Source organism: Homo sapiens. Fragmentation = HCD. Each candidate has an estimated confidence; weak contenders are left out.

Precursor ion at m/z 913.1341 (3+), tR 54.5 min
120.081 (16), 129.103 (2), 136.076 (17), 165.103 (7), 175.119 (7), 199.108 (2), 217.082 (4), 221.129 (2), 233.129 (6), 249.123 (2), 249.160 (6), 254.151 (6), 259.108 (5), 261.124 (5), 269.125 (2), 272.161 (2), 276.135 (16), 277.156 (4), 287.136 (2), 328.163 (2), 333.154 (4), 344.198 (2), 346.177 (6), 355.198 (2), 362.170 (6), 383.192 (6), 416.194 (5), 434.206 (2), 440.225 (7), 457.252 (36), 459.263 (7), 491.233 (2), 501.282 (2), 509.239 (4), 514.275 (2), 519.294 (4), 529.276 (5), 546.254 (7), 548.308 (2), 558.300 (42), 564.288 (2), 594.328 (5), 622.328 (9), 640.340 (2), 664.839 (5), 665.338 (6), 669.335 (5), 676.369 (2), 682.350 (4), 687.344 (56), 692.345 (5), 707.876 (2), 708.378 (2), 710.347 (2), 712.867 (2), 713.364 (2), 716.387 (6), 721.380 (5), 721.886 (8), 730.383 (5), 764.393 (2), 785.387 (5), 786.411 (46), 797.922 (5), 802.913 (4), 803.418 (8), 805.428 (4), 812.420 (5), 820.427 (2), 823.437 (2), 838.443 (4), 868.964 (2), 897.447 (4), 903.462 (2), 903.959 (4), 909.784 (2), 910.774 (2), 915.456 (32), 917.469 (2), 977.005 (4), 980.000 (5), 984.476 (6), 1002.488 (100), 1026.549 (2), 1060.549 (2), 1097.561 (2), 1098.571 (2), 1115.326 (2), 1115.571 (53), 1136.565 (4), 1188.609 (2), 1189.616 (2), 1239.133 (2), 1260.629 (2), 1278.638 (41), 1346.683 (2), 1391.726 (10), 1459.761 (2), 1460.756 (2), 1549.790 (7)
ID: [Carbamyl]-GWQLAASRFQGTLYLSEVETPNAR
Certainty: 0.99
Mods: carbamylation on the N-terminus | Chemical formula: C121H185N35O38 | Calculated mass: 2736.3620 Da | Precursor mass error: +6.8 ppm | Cleavages seen: 11 of 23 | Protein match: Decapping and exoribonuclease protein (DXO, O77932) | Organism: Homo sapiens
Ion assignments:
y1 175.119
y4 457.252
y5 558.300
y6 687.344
y7 786.411
y8 915.456
y9 1002.488
y10 1115.571
y11 1278.638
y12 1391.726
y14 1549.790
b10 1188.609
b13 1459.761
b13^2 730.383
y4-NH3 440.225
y6-H2O 669.335
y8-H2O 897.447
y9-H2O 984.476
y10-H2O 1097.561
y11-H2O 1260.629
y16-H2O^2 903.959
b12-H2O^2 664.839
b13-H2O^2 721.380
b14-H2O^2 802.913
b16-NH3^2 903.462
internal-TP 199.108
internal-SE 217.082
internal-LY-CO 249.160
internal-GTL-H2O 254.151
internal-QGT-H2O 269.125
internal-GTL 272.161
internal-FQ 276.135
internal-LY 277.156
internal-QGT 287.136
internal-FQG 333.154
internal-FQGT 434.206
Imm-F 120.081
Imm-Y 136.076
b12-H2O^2 M+1 665.338
b13-H2O^2 M+1 721.886
b14-H2O^2 M+1 803.418
y10-H2O M+1 1098.571
b10 M+1 1189.616
b13 M+1 1460.756